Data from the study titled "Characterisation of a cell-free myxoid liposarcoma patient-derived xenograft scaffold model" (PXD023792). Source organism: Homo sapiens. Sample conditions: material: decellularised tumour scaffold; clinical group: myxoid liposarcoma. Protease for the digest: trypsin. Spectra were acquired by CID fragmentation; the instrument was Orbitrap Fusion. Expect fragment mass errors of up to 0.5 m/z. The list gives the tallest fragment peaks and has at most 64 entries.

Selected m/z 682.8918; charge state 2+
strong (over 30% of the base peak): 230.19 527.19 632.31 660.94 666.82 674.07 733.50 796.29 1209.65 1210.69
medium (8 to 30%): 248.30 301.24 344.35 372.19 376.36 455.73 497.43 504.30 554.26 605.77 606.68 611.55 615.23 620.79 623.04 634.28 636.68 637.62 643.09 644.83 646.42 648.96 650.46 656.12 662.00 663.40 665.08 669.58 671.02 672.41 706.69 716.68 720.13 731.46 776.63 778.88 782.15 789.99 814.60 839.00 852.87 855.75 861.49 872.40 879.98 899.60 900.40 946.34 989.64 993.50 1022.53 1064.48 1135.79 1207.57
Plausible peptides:
* (tmt)-AAC(mmts)LVQQK(tmt): very high, 98%
Monoisotopic mass: 1363.7722 Da | Precursor mass error: -2.3 ppm | Matched intensity: 31% | Bonds covered: 6 of 7 | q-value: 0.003 | From protein: Ankyrin repeat and IBR domain-containing protein 1 (ANKIB1, Q9P2G1) | Protein's organism: Homo sapiens | Observed mass: 1363.769 Da
Assignments: prec-H2O++ = 674.07, y3 = 632.31, b5 = 733.50, b4 = 634.28, b1 = 301.24, b6 = 861.49, y4 = 731.46, y6 = 993.50, y1 = 376.36, b7 = 989.64, y7 = 1064.48, y2 = 504.30, b2 = 372.19, y6++ = 497.43, a2 = 344.35